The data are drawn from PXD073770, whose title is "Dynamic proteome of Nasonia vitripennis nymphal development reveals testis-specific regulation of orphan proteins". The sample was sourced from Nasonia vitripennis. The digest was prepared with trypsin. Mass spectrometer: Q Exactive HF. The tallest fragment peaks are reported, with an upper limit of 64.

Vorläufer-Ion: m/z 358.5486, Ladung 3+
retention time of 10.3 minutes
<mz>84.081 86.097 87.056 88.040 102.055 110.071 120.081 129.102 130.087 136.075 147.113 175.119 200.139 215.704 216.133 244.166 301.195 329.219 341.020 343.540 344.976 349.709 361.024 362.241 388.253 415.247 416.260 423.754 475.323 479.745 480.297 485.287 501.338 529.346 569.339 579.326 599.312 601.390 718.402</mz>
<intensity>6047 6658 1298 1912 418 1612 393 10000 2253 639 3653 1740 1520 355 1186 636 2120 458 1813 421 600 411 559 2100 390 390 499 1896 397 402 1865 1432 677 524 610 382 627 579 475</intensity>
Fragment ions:
imm(K-NH3)	84.08
imm(L/I)	86.10
a(1)	87.06
imm(E)	102.06
y(1)-H2O	129.10
y(1)-NH3	130.09
y(1)	147.11
a(2)	200.14
int. ISK	329.22
y(3)	362.24
y(7)-NH3^2+	415.25
y(7)^2+	423.75
y(4)	475.32
y(8)^2+	480.30
b(5)	599.31
y(6)	718.40
First choice: NLKNEISKK
Confidence: confident, 99%
Runners-up: nothing close
Modified residues: none
Molecular formula: C46H84N14O15
Precursor error: -0.1 ppm
Bond coverage: 6 of 8
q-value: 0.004
Protein match: Coatomer subunit alpha (A0A7M7H8T3)
Measured neutral mass: 1072.624 Da
Residues the ladder does not order: N4-E5, S7-K8